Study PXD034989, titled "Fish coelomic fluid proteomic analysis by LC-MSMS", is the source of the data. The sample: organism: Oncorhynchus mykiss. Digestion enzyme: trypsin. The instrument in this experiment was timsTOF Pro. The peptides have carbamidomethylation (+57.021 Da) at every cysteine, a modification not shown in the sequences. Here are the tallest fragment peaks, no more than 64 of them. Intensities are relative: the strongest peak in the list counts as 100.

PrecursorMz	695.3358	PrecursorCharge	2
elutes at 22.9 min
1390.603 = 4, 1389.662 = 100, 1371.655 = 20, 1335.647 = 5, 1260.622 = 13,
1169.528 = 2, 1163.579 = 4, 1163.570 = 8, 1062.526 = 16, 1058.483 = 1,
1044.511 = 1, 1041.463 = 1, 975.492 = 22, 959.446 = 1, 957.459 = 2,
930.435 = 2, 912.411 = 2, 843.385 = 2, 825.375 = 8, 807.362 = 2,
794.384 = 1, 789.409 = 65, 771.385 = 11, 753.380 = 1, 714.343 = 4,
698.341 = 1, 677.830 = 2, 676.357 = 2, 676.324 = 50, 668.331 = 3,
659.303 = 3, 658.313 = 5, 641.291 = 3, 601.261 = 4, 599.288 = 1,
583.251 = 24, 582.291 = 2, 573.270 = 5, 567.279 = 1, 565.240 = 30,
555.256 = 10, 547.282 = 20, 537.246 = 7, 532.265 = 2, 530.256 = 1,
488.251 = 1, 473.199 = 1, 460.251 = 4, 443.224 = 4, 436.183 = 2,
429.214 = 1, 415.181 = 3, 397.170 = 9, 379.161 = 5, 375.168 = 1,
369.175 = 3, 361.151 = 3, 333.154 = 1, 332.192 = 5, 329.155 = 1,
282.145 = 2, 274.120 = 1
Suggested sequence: EPTSWLESQQGK
Posterior probability: 0.99
Next best: n/a
Mods: none
Monoisotopic mass: 1388.6572 Da
Precursor error: -0.1 ppm
Explained intensity: 77%
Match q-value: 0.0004
Precursor neutral mass: 1388.657 Da
Residues whose order the peaks leave open: Q10-K12
Matched peaks: 274.12 = int(SW), 332.19 = y3, 375.17 = int(TSW), 397.17 = b4-18, 415.18 = b4, 429.21 = int(WLE), 443.22 = y4-17, 460.25 = y4, 473.20 = int(ESQQ), 488.25 = y8^2+, 530.26 = y5-17, 547.28 = y5, 573.27 = a5, 582.29 = y10^2+, 583.25 = b5-18, 601.26 = b5, 658.31 = y6-18, 659.30 = y6-17, 676.32 = y6, 714.34 = b6, 771.39 = y7-18, 789.41 = y7, 825.38 = b7-18, 843.39 = b7, 912.41 = b8-18, 930.44 = b8, 975.49 = y8, 1041.46 = b9-17, 1044.51 = y9-18, 1058.48 = b9, 1062.53 = y9, 1163.57 = y10, 1169.53 = b10-17, 1260.62 = y11, 1389.66 = p